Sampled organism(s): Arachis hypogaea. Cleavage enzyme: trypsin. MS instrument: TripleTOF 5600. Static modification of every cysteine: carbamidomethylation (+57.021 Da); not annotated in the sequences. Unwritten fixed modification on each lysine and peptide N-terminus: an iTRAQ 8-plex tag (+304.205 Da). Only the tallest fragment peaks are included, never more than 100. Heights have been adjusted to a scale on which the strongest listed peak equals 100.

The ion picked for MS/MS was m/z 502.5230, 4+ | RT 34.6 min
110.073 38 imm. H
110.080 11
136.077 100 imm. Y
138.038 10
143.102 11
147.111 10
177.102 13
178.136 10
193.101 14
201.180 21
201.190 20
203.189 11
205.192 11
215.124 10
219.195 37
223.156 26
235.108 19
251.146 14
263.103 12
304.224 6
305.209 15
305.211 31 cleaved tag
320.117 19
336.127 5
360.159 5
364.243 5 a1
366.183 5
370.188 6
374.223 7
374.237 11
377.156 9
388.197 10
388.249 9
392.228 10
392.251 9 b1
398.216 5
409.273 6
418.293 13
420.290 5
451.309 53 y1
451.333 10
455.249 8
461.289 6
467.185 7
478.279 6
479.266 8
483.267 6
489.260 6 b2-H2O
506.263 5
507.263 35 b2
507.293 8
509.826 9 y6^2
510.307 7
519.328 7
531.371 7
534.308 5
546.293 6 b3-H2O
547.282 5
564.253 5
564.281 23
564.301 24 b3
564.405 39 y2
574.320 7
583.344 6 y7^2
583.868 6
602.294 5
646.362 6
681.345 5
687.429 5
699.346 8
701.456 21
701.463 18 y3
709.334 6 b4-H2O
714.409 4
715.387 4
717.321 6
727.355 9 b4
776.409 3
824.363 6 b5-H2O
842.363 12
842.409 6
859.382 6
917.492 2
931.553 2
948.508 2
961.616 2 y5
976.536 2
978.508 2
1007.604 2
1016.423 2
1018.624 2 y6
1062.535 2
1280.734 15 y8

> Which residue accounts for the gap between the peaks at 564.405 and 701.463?
The residue matching the gap of 137.058 is histidine (H), residue mass 137.059.

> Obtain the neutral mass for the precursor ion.
Take the m/z, subtract 1.00728, multiply what remains by 4, and you get 2006.063 Da.

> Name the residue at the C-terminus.
Lysine, symbol K.

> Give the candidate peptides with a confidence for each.
SDGYDFGFLHIK
Match probability: 0.99